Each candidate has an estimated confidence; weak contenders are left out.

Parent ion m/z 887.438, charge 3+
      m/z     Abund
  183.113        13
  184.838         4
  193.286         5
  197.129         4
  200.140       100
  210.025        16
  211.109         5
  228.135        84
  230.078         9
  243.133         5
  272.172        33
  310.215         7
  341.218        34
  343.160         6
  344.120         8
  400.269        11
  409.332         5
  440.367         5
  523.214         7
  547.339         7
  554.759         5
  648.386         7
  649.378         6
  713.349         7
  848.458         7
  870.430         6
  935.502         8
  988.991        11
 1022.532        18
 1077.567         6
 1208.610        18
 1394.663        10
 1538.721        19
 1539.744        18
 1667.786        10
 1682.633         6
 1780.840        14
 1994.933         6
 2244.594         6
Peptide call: NLINDNPVLEGSGEWSSAETFKPR
Posterior probability: 0.99
Other possibilities: none close
Formula: C116H178N32O40
Calculated mass: 2659.2878 Da
Explained intensity: 79%
Cleavages seen: 15 of 23
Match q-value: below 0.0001
Protein: Uncharacterized protein (LtaPh_3431100, A0A640KRZ0)
Protein's organism: Leishmania tarentolae
Stretches of unproven order: N1-L2, N4-N6, P7-V8, G11-S12, G13-E14, A18-E19, P23-R24
Assigned peaks: 197.129 (int. PV), 200.140 (a2), 211.109 (b2-NH3), 228.135 (b2), 230.078 (int. ND), 243.133 (int. LE), 272.172 (y2), 310.215 (int. PVL), 341.218 (b3), 343.160 (int. IND), 344.120 (int. NDN), 400.269 (y3), 547.339 (y4), 648.386 (y5), 848.458 (y7), 935.502 (y8), 988.991 (y18 2+), 1022.532 (y9), 1208.610 (y10), 1394.663 (y12), 1538.721 (y14), 1667.786 (y15), 1780.840 (y16), 1994.933 (b19-H2O)

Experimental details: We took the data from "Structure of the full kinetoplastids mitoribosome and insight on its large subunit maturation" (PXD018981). The study covers Leishmania tarentolae and Trypanosoma cruzi cruzi. The proteins underwent trypsin digestion. The instrument was Q Exactive.